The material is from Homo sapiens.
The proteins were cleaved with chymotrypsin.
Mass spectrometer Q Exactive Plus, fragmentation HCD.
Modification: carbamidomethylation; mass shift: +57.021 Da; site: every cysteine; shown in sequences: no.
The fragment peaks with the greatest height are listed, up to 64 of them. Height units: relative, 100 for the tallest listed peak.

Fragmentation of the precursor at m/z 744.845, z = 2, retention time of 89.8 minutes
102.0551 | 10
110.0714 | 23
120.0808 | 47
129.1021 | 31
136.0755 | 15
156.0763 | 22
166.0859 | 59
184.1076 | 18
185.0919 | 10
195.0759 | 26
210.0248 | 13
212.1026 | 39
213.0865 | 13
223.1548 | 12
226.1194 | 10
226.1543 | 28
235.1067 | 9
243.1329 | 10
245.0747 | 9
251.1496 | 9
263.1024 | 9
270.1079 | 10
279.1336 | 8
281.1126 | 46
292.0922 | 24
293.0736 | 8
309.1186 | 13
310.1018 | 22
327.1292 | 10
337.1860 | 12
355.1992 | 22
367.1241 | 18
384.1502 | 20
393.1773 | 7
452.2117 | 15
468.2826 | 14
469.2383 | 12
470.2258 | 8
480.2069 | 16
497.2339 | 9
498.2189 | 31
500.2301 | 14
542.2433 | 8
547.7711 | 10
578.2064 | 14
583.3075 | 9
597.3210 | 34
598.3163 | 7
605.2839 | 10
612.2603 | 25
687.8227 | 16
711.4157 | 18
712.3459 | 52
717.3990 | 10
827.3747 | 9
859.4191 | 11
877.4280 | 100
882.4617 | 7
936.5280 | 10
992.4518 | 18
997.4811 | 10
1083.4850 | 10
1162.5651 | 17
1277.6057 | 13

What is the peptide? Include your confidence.
NPDGIDPKELEDF [confident]

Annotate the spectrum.
102.0551 -> immonium E, 120.0808 -> immonium F, 166.0859 -> y1, 184.1076 -> a2, 185.0919 -> internal PD-CO, 195.0759 -> b2-NH3, 212.1026 -> b2, 213.0865 -> internal PD, 226.1543 -> internal PK, 243.1329 -> internal EL, 245.0747 -> internal ED, 263.1024 -> y2-H2O, 270.1079 -> internal PDG, 281.1126 -> y2, 309.1186 -> b3-H2O, 310.1018 -> b3-NH3, 327.1292 -> b3, 337.1860 -> internal PKE-H2O, 355.1992 -> internal PKE, 367.1241 -> b4-NH3, 384.1502 -> b4, 468.2826 -> internal PKEL, 469.2383 -> a5, 470.2258 -> internal DPKE, 480.2069 -> b5-NH3, 497.2339 -> b5, 498.2189 -> internal PDGID, 597.3210 -> internal PKELE, 612.2603 -> b6, 687.8227 -> y12^2+, 712.3459 -> internal PKELED, 859.4191 -> y7-H2O, 877.4280 -> y7, 992.4518 -> y8, 1162.5651 -> y10

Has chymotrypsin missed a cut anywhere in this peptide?
The chain stayed uncut after L10, which makes 1.

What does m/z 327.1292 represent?
At m/z 327.1292: b3, corresponding to the first 3 residues (NPD), charge 1+.

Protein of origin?
Glutamate dehydrogenase 2, mitochondrial (GLUD2, P49448), residues 339 to 351; it is shared, with other genes numbering 1.

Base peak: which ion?
m/z 877.4280: y7, the last 7 residues (PKELEDF), charge 1+.